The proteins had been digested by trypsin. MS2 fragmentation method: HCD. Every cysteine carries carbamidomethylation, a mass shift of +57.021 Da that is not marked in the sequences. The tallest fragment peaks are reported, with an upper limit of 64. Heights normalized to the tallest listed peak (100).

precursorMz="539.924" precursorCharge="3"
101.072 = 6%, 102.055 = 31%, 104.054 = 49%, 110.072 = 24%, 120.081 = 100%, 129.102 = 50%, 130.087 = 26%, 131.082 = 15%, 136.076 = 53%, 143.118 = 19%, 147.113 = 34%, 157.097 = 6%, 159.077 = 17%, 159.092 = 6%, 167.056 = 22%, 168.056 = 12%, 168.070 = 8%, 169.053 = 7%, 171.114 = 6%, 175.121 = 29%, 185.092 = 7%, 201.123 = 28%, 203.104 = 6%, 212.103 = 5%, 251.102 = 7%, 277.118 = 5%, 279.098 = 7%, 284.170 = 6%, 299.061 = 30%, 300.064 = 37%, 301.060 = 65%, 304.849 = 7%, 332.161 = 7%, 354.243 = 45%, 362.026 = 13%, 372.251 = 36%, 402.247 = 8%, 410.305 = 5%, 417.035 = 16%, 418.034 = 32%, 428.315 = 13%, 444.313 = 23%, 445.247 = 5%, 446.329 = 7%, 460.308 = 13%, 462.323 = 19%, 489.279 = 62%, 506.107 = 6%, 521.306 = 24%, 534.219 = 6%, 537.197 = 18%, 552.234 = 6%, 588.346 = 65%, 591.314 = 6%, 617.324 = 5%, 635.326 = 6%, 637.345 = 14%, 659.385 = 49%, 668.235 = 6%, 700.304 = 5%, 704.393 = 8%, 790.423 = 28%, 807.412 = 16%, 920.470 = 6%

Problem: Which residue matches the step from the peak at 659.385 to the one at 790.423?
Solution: Delta = 131.038; match: methionine (M) (residue mass 131.040).

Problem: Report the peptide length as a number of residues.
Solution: Length: 14 residues.

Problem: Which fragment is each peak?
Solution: 120.081 is imm. F; 588.346 is y5; 489.279 is y4; 136.076 is imm. Y; 659.385 is y6; 104.054 is imm. M; 102.055 is imm. E; 175.121 is y1; 790.423 is y7; 402.247 is y3; 185.092 is b2-H2O; 203.104 is b2; 534.219 is b5-H2O; 552.234 is b5

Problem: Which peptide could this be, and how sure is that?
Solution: TTDYAFEMAVSNIR
Posterior probability: 99%

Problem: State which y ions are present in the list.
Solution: y1, y3, y4, y5, y6 and y7.

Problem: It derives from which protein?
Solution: Hydroxyacid-oxoacid transhydrogenase, mitochondrial (ADHFE1, Q8IWW8), residues 42 to 55.

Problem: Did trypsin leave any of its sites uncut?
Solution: No.